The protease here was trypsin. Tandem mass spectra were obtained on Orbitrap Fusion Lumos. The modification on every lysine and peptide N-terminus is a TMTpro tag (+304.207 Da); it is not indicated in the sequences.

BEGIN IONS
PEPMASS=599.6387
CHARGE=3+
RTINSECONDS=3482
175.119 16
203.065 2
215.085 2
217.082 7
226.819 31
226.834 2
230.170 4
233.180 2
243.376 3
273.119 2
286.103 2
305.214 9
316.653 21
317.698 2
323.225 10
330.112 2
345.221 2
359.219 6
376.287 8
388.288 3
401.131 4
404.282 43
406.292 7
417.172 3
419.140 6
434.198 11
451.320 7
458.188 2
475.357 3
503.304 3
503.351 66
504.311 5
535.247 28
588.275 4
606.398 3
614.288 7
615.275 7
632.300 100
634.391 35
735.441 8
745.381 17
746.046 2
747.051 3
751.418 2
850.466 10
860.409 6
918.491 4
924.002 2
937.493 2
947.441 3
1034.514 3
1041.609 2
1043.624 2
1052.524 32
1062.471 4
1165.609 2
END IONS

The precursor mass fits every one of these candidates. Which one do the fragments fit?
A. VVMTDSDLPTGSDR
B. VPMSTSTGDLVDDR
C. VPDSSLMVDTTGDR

VVMTDSDLPTGSDR, choice A.

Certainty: 99%
Fragment ions: 175.119 [y1], 203.065 [int. DS], 217.082 [int. TD], 273.119 [y2-NH3], 305.214 [whole tag], 316.653 [y6++], 376.287 [a1], 404.282 [b1], 417.172 [y4-NH3], 419.140 [int. TDSD], 434.198 [y4], 458.188 [int. PTGSD], 475.357 [a2], 503.351 [b2], 535.247 [y5], 606.398 [a3], 614.288 [y6-H2O], 615.275 [y6-NH3], 632.300 [y6], 634.391 [b3], 735.441 [b4], 745.381 [y7], 850.466 [b5], 860.409 [y8], 937.493 [b6], 947.441 [y9], 1034.514 [b7-H2O], 1052.524 [b7], 1062.471 [y10], 1165.609 [b8]